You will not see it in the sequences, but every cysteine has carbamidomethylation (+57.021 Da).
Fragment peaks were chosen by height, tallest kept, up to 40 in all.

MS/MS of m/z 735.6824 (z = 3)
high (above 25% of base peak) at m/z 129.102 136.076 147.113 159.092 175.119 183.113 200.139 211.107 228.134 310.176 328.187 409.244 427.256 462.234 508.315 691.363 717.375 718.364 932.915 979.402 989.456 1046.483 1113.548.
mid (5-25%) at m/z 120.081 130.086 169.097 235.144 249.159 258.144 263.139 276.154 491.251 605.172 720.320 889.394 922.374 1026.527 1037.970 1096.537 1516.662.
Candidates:
  INLSTRPDESIGSDEQ(deam)WEK - 95%
Modifications: deamidation on Q16
Calculated mass: 2204.0233 Da
Intensity explained: 52%
Backbone bonds with an ion: 12 of 18
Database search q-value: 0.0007
Measured neutral mass: 2204.025 Da
Order not fixed by the main ion series: T5-E9, S13-D14, E15-Q16
Assignments: 129.102 [y1-H2O], 130.086 [y1-NH3], 147.113 [y1], 159.092 [Imm-W], 200.139 [a2], 211.107 [b2-NH3], 228.134 [b2], 258.144 [y2-H2O], 276.154 [y2], 462.234 [y3], 720.320 [y5], 889.394 [y15 2+], 922.374 [y7], 932.915 [y16 2+], 979.402 [y8], 989.456 [y17 2+], 1026.527 [b9], 1037.970 [y18-NH3 2+], 1046.483 [y18 2+], 1096.537 [b10-NH3], 1113.548 [b10]

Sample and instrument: Conditions of this sample: organism: Metallosphaera javensis; material: whole cells; treatment: none (host monoculture). Digestion protease: trypsin. Instrument: Orbitrap Exploris 480 (fragmentation by HCD).